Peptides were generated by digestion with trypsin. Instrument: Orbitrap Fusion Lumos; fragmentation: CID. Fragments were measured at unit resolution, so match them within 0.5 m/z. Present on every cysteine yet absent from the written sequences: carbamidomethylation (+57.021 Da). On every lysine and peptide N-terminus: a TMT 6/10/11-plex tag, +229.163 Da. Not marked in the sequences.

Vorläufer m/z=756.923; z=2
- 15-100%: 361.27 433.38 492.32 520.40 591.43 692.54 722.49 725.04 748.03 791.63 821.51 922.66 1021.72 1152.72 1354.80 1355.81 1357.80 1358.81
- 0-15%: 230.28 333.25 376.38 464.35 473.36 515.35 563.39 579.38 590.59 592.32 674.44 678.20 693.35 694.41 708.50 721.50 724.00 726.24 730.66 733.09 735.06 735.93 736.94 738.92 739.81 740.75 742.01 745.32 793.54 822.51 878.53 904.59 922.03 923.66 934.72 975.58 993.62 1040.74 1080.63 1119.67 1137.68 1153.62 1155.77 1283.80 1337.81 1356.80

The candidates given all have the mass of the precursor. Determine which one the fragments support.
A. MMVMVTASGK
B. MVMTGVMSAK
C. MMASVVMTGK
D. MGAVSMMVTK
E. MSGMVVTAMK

Choose A, MMVMVTASGK. The b and y ions that match come to 16 for A, 8 for B, 9 for C, 4 for D and 5 for E.

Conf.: high, 99%
Assignments:
- 376.38: y1+
- 433.38: y2+
- 520.40: y3+
- 692.54: y5+
- 791.63: y6+
- 922.66: y7+
- 1021.72: y8+
- 1152.72: y9+
- 361.27: b1+
- 492.32: b2+
- 722.49: b4+
- 821.51: b5+
- 993.62: b7+
- 1080.63: b8+
- 1137.68: b9+
- 674.44: y5-H2O+
- 975.58: b7-H2O+
- 1119.67: b9-H2O+
- 333.25: a1+
- 464.35: a2+
- 563.39: a3+
- 793.54: a5+
- 591.43: y4+ or b3+
- 748.03: p-H2O++
- 693.35: y5+ iso1
- 822.51: b5+ iso1
- 923.66: y7+ iso1
- 1153.62: y9+ iso1